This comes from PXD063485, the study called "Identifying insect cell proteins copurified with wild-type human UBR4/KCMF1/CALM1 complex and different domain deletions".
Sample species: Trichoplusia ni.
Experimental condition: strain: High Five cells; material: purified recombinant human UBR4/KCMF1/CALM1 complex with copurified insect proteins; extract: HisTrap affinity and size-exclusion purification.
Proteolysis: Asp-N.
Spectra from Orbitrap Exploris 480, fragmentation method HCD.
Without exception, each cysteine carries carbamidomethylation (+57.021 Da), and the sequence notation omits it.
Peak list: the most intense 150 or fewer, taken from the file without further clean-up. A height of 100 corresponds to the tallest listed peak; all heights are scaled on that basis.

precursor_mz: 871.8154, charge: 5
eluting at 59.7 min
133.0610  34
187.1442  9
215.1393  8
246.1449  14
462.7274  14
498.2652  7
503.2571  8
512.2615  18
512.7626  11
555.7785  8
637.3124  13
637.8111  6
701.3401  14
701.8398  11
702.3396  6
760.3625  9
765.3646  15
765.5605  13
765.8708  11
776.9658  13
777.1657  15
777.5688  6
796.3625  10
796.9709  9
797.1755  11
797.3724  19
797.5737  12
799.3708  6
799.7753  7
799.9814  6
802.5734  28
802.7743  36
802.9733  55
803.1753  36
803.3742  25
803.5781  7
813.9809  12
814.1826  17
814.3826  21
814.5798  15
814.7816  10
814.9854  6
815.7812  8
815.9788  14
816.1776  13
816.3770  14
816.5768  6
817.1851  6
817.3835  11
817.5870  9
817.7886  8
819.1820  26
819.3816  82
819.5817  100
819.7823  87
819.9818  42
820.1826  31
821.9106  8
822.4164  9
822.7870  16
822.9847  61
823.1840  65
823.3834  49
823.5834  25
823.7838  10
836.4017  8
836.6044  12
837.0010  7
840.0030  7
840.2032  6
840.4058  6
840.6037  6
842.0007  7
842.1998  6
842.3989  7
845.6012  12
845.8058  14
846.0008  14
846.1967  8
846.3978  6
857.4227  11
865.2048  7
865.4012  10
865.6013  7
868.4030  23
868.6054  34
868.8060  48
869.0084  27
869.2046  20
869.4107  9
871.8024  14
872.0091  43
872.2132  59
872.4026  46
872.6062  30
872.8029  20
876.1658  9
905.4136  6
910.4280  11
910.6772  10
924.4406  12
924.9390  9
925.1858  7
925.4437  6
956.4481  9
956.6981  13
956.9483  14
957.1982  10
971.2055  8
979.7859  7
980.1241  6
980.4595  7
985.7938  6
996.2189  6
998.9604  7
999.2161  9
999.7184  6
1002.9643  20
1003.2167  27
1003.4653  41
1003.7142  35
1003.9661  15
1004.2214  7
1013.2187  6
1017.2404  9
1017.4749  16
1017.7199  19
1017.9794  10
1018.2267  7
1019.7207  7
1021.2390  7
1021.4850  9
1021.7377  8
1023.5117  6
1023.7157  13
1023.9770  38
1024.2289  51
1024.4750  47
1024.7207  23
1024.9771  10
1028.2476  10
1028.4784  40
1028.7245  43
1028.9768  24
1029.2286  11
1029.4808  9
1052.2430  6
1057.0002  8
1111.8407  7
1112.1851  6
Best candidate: DCHGRGLKVSYQQIAPHMTRQFQSRCPTCHGQGETIN
P(correct): 90%
Monoisotopic mass: 4354.0113 Da
From protein: DnaJ homolog subfamily A member 2-like (LOC113501015, A0A7E5WAV9)
Organism: Trichoplusia ni
Precursor neutral mass: 4354.041 Da
Residues whose order the peaks leave open: D1-K8, P16-T35
Annotation:
133.0610,y1
246.1449,y2
462.7274,b8 2+
503.2571,b9-H2O 2+
512.2615,b9 2+
512.7626,b9 2+ 13C
555.7785,b10 2+
637.3124,b11 2+
637.8111,b11 2+ 13C
701.3401,b12 2+
701.8398,b12 2+ 13C
702.3396,b12 2+ 13C2
765.3646,b13 2+
765.8708,b13 2+ 13C
821.9106,b14 2+
822.4164,b14 2+ 13C
857.4227,b15 2+
868.4030,precursor-NH3 5+
868.6054,precursor-NH3 5+ 13C
868.8060,precursor-NH3 5+ 13C2
869.0084,precursor-NH3 5+ 13C3
924.4406,b8
925.4437,b8 13C
1023.5117,b9